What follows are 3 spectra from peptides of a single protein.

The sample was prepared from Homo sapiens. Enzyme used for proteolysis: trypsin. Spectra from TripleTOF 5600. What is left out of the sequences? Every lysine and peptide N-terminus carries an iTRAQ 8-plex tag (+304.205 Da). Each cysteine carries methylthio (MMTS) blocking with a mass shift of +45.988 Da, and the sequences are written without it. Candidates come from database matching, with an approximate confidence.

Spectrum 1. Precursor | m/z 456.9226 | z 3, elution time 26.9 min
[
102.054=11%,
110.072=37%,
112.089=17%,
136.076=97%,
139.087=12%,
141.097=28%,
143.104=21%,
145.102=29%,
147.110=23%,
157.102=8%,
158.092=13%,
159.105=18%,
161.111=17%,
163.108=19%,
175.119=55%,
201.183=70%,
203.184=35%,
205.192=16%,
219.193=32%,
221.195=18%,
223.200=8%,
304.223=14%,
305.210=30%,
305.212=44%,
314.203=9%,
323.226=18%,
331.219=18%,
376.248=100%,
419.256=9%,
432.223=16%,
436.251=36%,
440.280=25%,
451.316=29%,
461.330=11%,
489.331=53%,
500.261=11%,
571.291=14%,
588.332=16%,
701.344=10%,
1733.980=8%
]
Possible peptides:
- ALYEAGERR	confident, 99%
Peak labels:
102.054: immonium E
136.076: immonium Y
158.092: y1-17
175.119: y1
305.212: tag ion
331.219: y2
376.248: b1
461.330: a2
489.331: b2
500.261: y4-17
571.291: y5-17

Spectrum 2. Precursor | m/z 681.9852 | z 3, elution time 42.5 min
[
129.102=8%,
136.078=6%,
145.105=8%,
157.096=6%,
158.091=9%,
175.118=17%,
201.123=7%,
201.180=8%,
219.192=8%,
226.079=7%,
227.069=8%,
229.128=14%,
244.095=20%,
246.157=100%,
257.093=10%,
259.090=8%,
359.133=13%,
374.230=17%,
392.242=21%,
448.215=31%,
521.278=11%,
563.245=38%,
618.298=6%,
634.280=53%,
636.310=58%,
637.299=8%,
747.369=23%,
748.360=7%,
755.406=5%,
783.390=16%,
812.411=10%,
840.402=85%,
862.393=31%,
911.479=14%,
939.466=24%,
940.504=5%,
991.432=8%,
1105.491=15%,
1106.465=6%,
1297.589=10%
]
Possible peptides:
- SEDFGVNEDLADSDAR	confident, 99%
Peak labels:
129.102: internal GV-28
157.096: internal GV
158.091: y1-17
175.118: y1
229.128: y2-17
244.095: internal NE
246.157: y2
392.242: b1
448.215: y4
521.278: b2
563.245: y5
618.298: b3-18
634.280: y6
636.310: b3
747.369: y7
783.390: b4
812.411: a5
840.402: b5
862.393: y8
911.479: a6
939.466: b6
991.432: y9
1105.491: y10
1297.589: b9

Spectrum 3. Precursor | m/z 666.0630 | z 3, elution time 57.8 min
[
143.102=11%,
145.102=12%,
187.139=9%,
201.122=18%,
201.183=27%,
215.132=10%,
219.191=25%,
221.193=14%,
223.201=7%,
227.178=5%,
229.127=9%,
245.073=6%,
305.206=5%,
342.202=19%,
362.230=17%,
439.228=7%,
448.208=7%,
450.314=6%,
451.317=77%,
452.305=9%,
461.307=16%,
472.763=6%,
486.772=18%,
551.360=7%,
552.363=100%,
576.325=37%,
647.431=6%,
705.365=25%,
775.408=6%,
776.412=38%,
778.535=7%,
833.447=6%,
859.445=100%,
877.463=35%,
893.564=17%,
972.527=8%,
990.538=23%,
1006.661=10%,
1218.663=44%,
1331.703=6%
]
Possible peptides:
- GVDEATIIDILTK	confident, 99%
Peak labels:
342.202: internal IID
362.230: b1
451.317: y1
461.307: b2
551.360: y7-18^2+
552.363: y2
576.325: b3
647.431: y3-18
705.365: b4
776.412: b5
778.535: y4
859.445: b6-18
877.463: b6
893.564: y5
972.527: b7-18
990.538: b7
1006.661: y6
1218.663: b9

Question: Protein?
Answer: Annexin A1 (ANXA1, P04083).

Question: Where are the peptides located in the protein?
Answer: GVDEATIIDILTK (59-71), SEDFGVNEDLADSDAR (189-204), ALYEAGERR (205-213).

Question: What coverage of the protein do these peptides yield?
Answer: 38 of the 346 residues, or 11%.